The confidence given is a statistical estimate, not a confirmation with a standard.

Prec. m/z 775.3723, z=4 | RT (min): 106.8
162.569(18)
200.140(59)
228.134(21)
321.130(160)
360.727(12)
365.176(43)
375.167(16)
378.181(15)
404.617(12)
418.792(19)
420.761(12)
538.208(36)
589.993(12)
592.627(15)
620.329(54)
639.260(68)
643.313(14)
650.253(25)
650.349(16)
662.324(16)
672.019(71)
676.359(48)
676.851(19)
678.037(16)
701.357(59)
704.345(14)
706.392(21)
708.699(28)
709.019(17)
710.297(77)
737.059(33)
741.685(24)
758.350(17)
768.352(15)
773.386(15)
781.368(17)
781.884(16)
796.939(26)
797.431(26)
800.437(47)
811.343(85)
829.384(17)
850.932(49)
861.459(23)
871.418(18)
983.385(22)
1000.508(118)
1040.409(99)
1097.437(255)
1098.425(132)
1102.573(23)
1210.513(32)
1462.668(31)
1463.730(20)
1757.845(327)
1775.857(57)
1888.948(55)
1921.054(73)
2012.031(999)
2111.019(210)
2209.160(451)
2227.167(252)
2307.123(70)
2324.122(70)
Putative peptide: NLMDKVVEATKN(deam)GC(cam)ITIIGGGDTATC(cam)C(cam)AK, very likely
PTMs: deamidation on N12, carbamidomethylation on C14, carbamidomethylation on C26 and carbamidomethylation on C27 | Molecular formula: C126H216N36O46S4 | Calculated monoisotopic mass: 3097.4552 Da | Error: +1.6 ppm | Intensity explained: 32% | Bond coverage: 15 of 28 | Observed mass: 3097.460 Da | Order taken from the database: N1-L2, M3-V6, E8-A9, T10-C14, I15-T16, G21-D22, C27-K29
Assignments: [(1757.845, "b16-H2O"), (1097.437, "y11"), (1000.508, "b9"), (1040.409, "y10"), (811.343, "y7"), (710.297, "y6"), (639.260, "y5"), (200.140, "a2"), (701.357, "b6"), (1775.857, "b16"), (1888.948, "b17"), (800.437, "b7"), (538.208, "y4"), (1210.513, "y12"), (983.385, "y9"), (228.134, "b2"), (781.368, "b14 2+"), (829.384, "b15-NH3 2+"), (375.167, "MDK internal"), (378.181, "y3"), (592.627, "b16 3+")]

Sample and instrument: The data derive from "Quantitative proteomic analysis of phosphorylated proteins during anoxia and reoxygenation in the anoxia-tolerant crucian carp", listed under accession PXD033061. organism=Carassius carassius. The sample: material: brain; extract: phosphopeptides (TiO2 enrichment). The digestion used trypsin. Recorded on Q Exactive.